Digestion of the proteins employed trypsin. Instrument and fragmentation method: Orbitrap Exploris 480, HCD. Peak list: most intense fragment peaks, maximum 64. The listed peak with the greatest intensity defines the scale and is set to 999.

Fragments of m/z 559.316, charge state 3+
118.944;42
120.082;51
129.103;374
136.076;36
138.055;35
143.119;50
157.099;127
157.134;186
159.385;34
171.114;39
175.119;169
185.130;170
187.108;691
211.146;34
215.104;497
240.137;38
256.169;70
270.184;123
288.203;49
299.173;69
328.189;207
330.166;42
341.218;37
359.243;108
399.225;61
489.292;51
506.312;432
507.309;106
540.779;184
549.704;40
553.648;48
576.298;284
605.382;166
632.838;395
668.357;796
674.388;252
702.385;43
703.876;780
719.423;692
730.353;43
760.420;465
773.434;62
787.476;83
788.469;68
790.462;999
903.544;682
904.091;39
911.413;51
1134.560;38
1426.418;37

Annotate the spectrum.
175.12 is y1 +R | 489.29 is y4 +TGR | 540.78 is y9^2 | 576.30 is y10^2 +A | 632.84 is y11^2 +L | 668.36 is y12^2 +A | 703.88 is y13^2 +A | 760.42 is y14^2 +L | 157.10 is b2 +GV | 270.18 is b3 +L | 341.22 is b4 +A | 730.35 is y6-NH3 | 1134.56 is y10-NH3 | 129.10 is a2 | 256.17 is LAA internal | 136.08 is immonium Y

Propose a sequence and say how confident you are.
- GVLAALAGLYEETGRR [high, 99%]

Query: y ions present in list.
y1, y4, y9, y10, y11, y12, y13 and y14.

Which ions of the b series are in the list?
b2, b3 and b4.

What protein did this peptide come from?
Xylose isomerase (C3Y92_13050, A0A4V0YR03, Solidesulfovibrio carbinolicus), residues 151 to 166.